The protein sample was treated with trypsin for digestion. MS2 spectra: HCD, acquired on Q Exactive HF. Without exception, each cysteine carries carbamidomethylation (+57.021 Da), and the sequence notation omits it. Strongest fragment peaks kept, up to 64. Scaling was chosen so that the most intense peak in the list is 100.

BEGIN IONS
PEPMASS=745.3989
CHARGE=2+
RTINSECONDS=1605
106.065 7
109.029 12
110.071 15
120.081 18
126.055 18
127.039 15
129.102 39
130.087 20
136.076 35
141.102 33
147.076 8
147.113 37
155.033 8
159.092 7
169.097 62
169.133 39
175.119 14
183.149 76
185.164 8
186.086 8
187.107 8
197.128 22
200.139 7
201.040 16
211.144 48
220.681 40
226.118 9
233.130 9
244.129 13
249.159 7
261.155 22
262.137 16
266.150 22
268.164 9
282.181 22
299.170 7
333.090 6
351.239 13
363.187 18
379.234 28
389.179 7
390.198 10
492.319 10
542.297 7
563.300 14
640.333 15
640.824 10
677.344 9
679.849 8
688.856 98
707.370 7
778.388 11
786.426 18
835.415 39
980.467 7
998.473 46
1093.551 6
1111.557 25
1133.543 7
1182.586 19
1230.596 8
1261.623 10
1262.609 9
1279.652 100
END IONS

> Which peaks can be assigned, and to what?
147.11 [y1+], 262.14 [y2+], 363.19 [y3+], 563.30 [y5+], 677.34 [y6+], 778.39 [y7+], 835.42 [y8+], 998.47 [y9+], 1111.56 [y10+], 1182.59 [y11+], 1279.65 [y12+], 640.33 [y12++], 688.86 [y13++], 211.14 [b2+], 379.23 [b4+], 492.32 [b5+], 129.10 [y1-H2O+], 130.09 [y1-NH3+], 244.13 [y2-H2O+], 980.47 [y9-H2O+], 1093.55 [y10-H2O+], 1261.62 [y12-H2O+], 1262.61 [y12-NH3+], 679.85 [y13-H2O++], 183.15 [a2+], 351.24 [a4+], 141.10 [internal-PA-CO], 169.10 [internal-PA], 266.15 [internal-PPA], 282.18 [internal-PAL], 542.30 [internal-PPALY], 136.08 [imm(Y)]

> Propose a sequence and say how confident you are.
LPPALYGTNSLTDK
Conf.: 0.99
Other possibilities: nothing close